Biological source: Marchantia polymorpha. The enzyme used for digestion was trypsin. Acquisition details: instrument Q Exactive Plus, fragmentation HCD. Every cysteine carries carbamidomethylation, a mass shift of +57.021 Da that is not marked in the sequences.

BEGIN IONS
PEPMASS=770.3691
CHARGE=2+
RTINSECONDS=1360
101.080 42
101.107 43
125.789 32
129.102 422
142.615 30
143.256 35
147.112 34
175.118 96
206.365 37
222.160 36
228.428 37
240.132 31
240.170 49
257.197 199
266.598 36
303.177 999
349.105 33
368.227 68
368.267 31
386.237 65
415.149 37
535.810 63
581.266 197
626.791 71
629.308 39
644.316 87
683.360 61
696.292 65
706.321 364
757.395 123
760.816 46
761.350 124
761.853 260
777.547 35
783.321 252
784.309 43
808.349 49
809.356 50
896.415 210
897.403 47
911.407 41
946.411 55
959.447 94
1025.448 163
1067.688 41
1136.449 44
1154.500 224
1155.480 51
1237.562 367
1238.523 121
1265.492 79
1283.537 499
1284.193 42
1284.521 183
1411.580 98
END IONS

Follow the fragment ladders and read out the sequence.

Since the precursor at m/z 770.3691 has charge 2+, its neutral mass is 1538.724 Da.

The y series is read from the C-terminus and starts from water plus a proton (19.018):
y1 175.118: +156.100 = R
y2 303.177: +128.059 = Q
y4 581.266: +278.089 = perhaps D + Y, or F + M, or M + M(+15.99) (order unknown)
y5 696.292: +115.026 = D
y6 783.321: +87.029 = S
y7 896.415: +113.094 = L/I
y8 1025.448: +129.033 = E
y9 1154.500: +129.052 = E
y10 1283.537: +129.037 = E
Interval from the last y ion to the full peptide (MH+): 256.19 = possibly K + K

From the N-terminus, the b series, with one proton (1.007) as its origin:
b2 257.197: +256.190 = possibly K + K
b3 386.237: +129.040 = E
b5 644.316: +258.079 = possibly E + E
b6 757.395: +113.079 = L/I
b(n) 1237.562: +480.167 = an unassigned stretch
Spacing between the final b ion and MH+ minus water: 284.16 = perhaps Q + R (order unknown)

What the steps support is {256.190}EEELSD{278.089}QR; they leave the rest open. Any L could be I.

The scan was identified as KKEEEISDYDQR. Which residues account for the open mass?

Gap 256.190 -> KK (256.190)
Gap 278.089 -> YD (278.090)
Total: 1538.721 Da calculated, 1538.724 Da from the precursor.

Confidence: 0.99
Fragment matches: 101.107 a1; 175.118 y1; 240.170 b2-NH3; 257.197 b2; 303.177 y2; 368.227 b3-H2O; 386.237 b3; 581.266 y4; 644.316 b5; 696.292 y5; 706.321 y11^2+; 757.395 b6; 761.350 precursor-H2O^2+; 761.853 precursor-NH3^2+; 783.321 y6; 896.415 y7; 1025.448 y8; 1154.500 y9; 1237.562 b10; 1283.537 y10